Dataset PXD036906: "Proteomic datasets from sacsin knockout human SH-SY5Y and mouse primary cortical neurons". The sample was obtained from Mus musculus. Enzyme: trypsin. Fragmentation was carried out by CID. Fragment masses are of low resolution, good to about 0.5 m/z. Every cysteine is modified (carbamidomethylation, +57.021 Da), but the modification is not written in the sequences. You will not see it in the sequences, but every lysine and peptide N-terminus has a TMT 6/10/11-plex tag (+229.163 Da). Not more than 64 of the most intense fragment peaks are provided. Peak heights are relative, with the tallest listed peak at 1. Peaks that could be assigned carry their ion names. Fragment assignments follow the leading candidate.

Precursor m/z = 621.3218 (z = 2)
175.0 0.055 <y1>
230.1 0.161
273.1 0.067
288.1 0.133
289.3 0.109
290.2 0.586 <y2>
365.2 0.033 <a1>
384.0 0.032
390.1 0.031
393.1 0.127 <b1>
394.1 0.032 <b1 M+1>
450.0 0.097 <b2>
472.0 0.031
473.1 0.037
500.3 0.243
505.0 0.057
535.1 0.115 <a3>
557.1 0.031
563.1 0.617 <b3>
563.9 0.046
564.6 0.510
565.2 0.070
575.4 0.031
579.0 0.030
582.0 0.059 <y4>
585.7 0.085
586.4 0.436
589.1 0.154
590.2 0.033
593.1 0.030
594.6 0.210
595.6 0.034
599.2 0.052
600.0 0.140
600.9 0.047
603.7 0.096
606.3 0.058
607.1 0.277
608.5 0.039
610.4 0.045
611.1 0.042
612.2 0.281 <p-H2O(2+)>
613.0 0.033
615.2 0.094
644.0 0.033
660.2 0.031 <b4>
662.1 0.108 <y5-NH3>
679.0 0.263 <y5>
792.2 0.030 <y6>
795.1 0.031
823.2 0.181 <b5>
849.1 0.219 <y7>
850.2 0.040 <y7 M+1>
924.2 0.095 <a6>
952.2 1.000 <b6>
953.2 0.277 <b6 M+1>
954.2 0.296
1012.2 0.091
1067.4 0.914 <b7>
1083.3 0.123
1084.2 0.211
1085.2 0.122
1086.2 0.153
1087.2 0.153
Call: YGLPYEDR - 99%
Modifications: only the fixed ones | Molecular formula: C54[13C]4H85N12[15N]O17 | Matched intensity: 52% | Bonds covered: 7 of 7 | Species: Mus musculus